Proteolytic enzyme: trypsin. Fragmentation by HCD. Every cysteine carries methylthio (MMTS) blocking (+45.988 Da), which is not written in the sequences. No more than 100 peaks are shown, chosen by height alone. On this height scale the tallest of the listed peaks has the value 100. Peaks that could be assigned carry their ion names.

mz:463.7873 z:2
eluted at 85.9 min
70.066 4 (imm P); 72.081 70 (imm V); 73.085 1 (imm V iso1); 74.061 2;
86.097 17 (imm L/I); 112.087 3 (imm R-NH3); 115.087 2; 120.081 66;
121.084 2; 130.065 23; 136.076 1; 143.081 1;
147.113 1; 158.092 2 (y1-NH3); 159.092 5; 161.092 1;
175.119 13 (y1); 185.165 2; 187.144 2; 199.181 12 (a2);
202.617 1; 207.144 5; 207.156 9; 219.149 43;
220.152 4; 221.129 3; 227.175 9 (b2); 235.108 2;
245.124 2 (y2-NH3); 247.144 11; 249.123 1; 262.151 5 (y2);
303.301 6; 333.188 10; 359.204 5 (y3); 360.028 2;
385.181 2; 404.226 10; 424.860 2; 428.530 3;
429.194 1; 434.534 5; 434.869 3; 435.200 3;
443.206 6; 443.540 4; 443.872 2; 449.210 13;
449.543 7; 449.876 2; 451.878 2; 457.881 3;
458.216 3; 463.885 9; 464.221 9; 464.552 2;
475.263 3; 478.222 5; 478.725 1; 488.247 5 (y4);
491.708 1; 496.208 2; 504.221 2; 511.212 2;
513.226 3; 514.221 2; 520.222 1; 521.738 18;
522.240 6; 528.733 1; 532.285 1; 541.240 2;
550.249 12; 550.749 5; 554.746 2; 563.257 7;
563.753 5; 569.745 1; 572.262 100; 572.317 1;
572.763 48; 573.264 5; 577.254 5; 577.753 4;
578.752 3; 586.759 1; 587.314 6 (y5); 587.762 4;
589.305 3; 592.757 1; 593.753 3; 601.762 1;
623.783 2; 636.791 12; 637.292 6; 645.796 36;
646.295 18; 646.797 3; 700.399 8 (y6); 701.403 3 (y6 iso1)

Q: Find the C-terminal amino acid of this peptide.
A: The residue is arginine (R).

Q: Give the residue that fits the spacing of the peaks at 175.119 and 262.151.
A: Peak-to-peak difference 87.032; matches serine (S), residue mass 87.032.

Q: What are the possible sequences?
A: LLLVEPSR, firm